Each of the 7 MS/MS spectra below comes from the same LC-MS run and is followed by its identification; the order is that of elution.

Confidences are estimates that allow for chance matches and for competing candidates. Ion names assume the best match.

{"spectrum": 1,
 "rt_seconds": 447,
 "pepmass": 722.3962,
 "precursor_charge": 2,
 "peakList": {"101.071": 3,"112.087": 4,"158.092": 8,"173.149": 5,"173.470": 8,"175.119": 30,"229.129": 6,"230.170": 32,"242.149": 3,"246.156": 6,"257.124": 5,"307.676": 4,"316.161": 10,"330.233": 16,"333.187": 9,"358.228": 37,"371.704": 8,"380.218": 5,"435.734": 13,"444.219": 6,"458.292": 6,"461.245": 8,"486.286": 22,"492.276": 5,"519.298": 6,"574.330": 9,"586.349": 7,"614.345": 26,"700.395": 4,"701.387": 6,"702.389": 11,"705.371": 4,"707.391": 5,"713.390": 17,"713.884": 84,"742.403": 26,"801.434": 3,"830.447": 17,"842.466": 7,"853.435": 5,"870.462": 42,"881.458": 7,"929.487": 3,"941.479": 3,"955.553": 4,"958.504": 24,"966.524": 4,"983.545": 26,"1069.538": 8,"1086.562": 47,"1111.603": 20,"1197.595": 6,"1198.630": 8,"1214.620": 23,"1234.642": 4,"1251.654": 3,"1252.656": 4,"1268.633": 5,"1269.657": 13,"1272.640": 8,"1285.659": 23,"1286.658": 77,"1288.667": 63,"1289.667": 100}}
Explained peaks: 101.07 immonium Q, 112.09 immonium R-NH3, 158.09 y1-NH3, 175.12 y1, 229.13 y2-NH3, 230.17 cleaved tag, 242.15 internal QL, 246.16 y2, 257.12 internal QQ, 316.16 y3-NH3, 330.23 a1, 333.19 y3, 358.23 b1, 444.22 y4-NH3, 458.29 a2, 461.25 y4, 486.29 b2, 574.33 y5, 586.35 a3, 614.35 b3, 702.39 y6, 713.39 precursor-H2O^2+, 713.88 precursor-NH3^2+, 742.40 b4, 830.45 y7, 842.47 a5, 853.44 b5-NH3, 870.46 b5, 941.48 y8-NH3, 955.55 a6, 958.50 y8, 966.52 b6-NH3, 983.55 b6, 1069.54 y9-NH3, 1086.56 y9, 1111.60 b7, 1198.63 b8, 1251.65 b9-H2O, 1252.66 b9-NH3
Putative IDs:
- [TMT6plex]-QQQQQLQSAR | 0.99
PTMs: a TMT 6/10/11-plex tag on the N-terminus | Precursor mass error: -1.0 ppm | Bond coverage: 9 of 9 | Neutral mass: 1442.778 Da

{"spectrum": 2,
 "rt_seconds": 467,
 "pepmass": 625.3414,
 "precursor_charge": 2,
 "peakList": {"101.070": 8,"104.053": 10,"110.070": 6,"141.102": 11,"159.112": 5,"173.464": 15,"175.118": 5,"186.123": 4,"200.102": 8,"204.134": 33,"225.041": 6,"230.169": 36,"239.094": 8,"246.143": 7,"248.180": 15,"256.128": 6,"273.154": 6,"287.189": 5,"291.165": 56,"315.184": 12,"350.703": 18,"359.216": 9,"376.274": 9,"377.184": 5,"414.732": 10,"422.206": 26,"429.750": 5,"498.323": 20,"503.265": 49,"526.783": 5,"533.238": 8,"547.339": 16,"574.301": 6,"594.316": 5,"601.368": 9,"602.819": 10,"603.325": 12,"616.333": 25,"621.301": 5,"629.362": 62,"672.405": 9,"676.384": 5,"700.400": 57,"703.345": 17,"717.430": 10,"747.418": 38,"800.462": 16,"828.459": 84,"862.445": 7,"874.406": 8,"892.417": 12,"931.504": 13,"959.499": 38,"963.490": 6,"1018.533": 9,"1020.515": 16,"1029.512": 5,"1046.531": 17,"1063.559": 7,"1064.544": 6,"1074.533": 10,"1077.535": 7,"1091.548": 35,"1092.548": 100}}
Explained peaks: 230.17 cleaved tag, 287.19 b1, 376.27 y1, 503.27 b3, 547.34 y3, 574.30 b4, 616.33 precursor-H2O^2+, 676.38 y4, 703.35 b5, 747.42 y5, 862.45 y6, 874.41 b7, 963.49 y7
Putative IDs:
- [TMT6plex]-GTDAEGNK[TMT6plex] | 0.99
PTMs: a TMT 6/10/11-plex tag on the N-terminus and a TMT 6/10/11-plex tag on K8 | Precursor mass error: -2.7 ppm | Bond coverage: 6 of 7 | Neutral mass: 1248.668 Da

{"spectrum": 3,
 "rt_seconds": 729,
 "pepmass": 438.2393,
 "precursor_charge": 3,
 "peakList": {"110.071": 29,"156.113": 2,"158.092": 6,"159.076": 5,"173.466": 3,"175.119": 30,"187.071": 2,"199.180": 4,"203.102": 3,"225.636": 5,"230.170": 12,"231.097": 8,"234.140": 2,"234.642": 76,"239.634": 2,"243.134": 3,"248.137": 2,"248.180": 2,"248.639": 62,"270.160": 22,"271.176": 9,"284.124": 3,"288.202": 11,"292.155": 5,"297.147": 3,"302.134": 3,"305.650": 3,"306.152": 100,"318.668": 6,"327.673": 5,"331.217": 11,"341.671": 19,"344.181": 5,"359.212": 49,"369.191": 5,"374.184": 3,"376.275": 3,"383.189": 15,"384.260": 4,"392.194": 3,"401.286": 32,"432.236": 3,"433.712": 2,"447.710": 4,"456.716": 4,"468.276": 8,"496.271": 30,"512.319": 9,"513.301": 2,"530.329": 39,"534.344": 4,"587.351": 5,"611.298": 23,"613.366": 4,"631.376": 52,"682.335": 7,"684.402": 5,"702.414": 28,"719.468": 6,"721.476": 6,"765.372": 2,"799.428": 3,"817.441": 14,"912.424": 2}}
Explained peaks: 110.07 immonium H, 158.09 y1-NH3, 159.08 internal DA-CO, 175.12 y1, 187.07 internal DA, 203.10 internal TE-CO, 230.17 cleaved tag, 231.10 internal TE, 239.63 b2-H2O^2+, 243.13 internal EL, 248.64 b2^2+, 271.18 y2-NH3, 284.12 internal ATE-H2O, 288.20 y2, 297.15 b3-H2O^2+, 302.13 internal ATE, 306.15 b3^2+, 331.22 a1, 341.67 b4^2+, 344.18 internal TEL, 359.21 b1, 383.19 b5-H2O^2+, 384.26 y3-NH3, 392.19 b5^2+, 401.29 y3, 432.24 precursor-H2O^3+, 447.71 b6-H2O^2+, 456.72 b6^2+, 468.28 a2, 496.27 b2, 512.32 y4-H2O, 513.30 y4-NH3, 530.33 y4, 611.30 b3, 613.37 y5-H2O, 631.38 y5, 682.34 b4, 684.40 y6-H2O, 702.41 y6, 765.37 b5-H2O, 799.43 y7-H2O, 817.44 y7, 912.42 b6
Putative IDs:
- [TMT6plex]-EHDATELIR | 0.99
PTMs: a TMT 6/10/11-plex tag on the N-terminus | Precursor mass error: -1.9 ppm | Bond coverage: 8 of 8 | Neutral mass: 1311.696 Da

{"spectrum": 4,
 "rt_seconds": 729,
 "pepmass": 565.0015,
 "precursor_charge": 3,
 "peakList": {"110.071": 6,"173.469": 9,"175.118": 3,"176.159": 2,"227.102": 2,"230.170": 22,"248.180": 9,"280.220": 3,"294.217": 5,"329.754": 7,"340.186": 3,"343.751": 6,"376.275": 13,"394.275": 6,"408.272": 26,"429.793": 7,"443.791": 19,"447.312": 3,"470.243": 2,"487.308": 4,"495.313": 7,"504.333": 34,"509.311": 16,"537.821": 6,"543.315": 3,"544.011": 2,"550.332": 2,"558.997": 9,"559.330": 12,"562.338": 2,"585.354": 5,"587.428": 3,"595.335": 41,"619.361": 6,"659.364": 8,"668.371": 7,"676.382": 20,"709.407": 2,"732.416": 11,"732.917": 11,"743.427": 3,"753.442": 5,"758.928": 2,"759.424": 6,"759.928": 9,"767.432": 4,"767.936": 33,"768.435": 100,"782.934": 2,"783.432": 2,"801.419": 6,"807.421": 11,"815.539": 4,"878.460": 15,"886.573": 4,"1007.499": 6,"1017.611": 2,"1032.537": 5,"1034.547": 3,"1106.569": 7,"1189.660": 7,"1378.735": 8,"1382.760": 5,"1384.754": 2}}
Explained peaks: 230.17 cleaved tag, 294.22 b1^2+, 343.75 b2^2+, 376.28 y1, 408.27 b3^2+, 443.79 b4^2+, 487.31 y2-NH3, 504.33 y2, 509.31 b5^2+, 537.82 b6^2+, 559.00 precursor-H2O^3+, 559.33 precursor-NH3^3+, 587.43 b1, 595.34 b7^2+, 619.36 y3, 659.36 b8^2+, 676.38 y4, 807.42 y5, 815.54 b3, 878.46 y6, 886.57 b4, 1007.50 y7, 1017.61 b5, 1106.57 y8, 1189.66 b7
Putative IDs:
- [TMT6plex]-K[TMT6plex]VEAMGDQK[TMT6plex] | 0.99
PTMs: a TMT 6/10/11-plex tag on the N-terminus, a TMT 6/10/11-plex tag on K1 and a TMT 6/10/11-plex tag on K9 | Precursor mass error: -1.3 ppm | Bond coverage: 8 of 8 | Neutral mass: 1691.983 Da

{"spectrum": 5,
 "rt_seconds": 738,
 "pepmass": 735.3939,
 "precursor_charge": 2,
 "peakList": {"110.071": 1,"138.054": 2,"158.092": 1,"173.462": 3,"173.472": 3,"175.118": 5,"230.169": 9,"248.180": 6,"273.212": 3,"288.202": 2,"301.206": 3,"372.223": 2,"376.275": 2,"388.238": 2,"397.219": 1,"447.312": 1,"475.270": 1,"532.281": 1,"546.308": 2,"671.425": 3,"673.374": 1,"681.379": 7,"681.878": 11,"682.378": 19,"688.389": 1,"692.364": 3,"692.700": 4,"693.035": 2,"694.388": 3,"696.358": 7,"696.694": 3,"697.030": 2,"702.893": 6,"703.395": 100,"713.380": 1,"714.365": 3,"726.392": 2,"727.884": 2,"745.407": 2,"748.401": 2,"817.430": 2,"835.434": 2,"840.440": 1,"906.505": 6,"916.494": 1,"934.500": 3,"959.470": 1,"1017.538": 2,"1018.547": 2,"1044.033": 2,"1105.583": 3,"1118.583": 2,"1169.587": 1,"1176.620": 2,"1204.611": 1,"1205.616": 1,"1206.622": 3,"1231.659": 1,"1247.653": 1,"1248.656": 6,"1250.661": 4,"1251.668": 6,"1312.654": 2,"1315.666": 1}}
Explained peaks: 158.09 y1-NH3, 175.12 y1, 230.17 cleaved tag, 273.21 a1, 288.20 y2, 301.21 b1, 372.22 y3-NH3, 388.24 b2, 475.27 b3, 546.31 b4, 703.40 precursor-CH4SO^2+, 726.39 precursor-H2O^2+, 748.40 b6, 817.43 b7-H2O, 835.43 b7, 906.51 a8, 916.49 b8-H2O, 934.50 b8, 1017.54 b9-CH4SO, 1018.55 y10-CH4SO, 1105.58 y11-CH4SO, 1118.58 b10-CH4SO, 1169.59 y11
Putative IDs:
- [TMT6plex]-ASSATTSVM[Oxidation]TLR | 0.90
PTMs: a TMT 6/10/11-plex tag on the N-terminus and oxidation on M9 | Precursor mass error: -1.8 ppm | Bond coverage: 9 of 11 | Neutral mass: 1468.773 Da

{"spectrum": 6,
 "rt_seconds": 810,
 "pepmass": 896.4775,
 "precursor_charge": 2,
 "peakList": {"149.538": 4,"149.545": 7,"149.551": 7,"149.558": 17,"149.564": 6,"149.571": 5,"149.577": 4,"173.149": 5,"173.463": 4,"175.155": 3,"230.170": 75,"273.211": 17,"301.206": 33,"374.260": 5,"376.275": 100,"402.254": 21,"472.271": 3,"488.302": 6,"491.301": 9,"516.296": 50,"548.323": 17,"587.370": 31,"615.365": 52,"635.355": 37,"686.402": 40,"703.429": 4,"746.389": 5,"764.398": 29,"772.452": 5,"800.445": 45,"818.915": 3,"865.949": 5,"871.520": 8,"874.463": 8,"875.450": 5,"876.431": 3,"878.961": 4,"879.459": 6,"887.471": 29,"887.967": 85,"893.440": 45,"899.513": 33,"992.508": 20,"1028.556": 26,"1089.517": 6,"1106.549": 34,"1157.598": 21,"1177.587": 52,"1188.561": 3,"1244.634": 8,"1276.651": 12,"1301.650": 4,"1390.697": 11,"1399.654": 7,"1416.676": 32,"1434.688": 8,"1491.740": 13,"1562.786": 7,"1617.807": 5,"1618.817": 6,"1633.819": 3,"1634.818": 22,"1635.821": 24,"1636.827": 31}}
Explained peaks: 230.17 cleaved tag, 273.21 a1, 301.21 b1, 374.26 a2, 376.28 y1, 402.25 b2, 488.30 a3, 491.30 y2, 516.30 b3, 548.32 y3, 587.37 a4, 615.37 b4, 635.36 y4, 686.40 b5, 764.40 y5, 772.45 a6, 800.45 b6, 871.52 a7, 887.47 precursor-H2O^2+, 887.97 precursor-NH3^2+, 893.44 y6, 899.51 b7, 992.51 y7, 1028.56 b8, 1089.52 y8-NH3, 1106.55 y8, 1157.60 b9, 1177.59 y9, 1244.63 b10, 1276.65 y10, 1301.65 b11, 1390.70 y11, 1399.65 b12-NH3, 1416.68 b12, 1491.74 y12
Putative IDs:
- [TMT6plex]-ATNVANVEESGDK[TMT6plex] | 0.99
PTMs: a TMT 6/10/11-plex tag on the N-terminus and a TMT 6/10/11-plex tag on K13 | Precursor mass error: -0.6 ppm | Bond coverage: 12 of 12 | Neutral mass: 1790.940 Da

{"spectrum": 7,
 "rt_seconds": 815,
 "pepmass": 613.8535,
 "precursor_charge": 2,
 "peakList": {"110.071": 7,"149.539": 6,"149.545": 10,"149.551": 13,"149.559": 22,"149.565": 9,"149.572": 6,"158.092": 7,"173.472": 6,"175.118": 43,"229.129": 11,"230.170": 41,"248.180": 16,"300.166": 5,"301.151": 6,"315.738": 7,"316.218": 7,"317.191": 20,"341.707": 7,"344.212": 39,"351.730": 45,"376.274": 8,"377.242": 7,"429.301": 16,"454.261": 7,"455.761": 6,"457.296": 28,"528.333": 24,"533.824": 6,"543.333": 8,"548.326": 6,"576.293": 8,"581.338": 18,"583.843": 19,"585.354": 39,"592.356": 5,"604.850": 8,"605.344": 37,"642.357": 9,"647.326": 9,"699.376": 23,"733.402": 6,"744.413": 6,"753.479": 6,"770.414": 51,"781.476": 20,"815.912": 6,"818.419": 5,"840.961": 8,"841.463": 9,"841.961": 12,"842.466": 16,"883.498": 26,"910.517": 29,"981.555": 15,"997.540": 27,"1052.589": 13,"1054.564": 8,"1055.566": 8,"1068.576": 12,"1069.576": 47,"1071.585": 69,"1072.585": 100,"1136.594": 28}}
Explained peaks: 158.09 y1-NH3, 175.12 y1, 229.13 y2-NH3, 230.17 cleaved tag, 300.17 y3-NH3, 316.22 a1, 317.19 y3, 344.21 b1, 429.30 a2, 457.30 b2, 528.33 b3, 585.35 b4, 604.85 precursor-H2O^2+, 605.34 precursor-NH3^2+, 642.36 y6, 699.38 y7, 753.48 a6, 770.41 y8, 781.48 b6, 883.50 y9, 910.52 b7, 981.56 b8, 1052.59 b9
Putative IDs:
- [TMT6plex]-NIAGPVEAAR | 0.99
PTMs: a TMT 6/10/11-plex tag on the N-terminus | Precursor mass error: -4.7 ppm | Bond coverage: 8 of 9 | Neutral mass: 1225.692 Da

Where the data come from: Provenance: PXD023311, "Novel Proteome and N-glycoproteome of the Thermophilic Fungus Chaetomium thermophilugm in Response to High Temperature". In terms of species, the sample is from Thermochaetoides thermophila. Experimental condition: strain: CGMCC 3.17990; material: mycelium; medium: CCM medium; time: 3 days growth; temperature: 30, 50 and 55 °C mixed in one TMT set; fraction: 2. Peptides were generated by digestion with trypsin. Precursors were fragmented using HCD; instrument: Q Exactive Plus.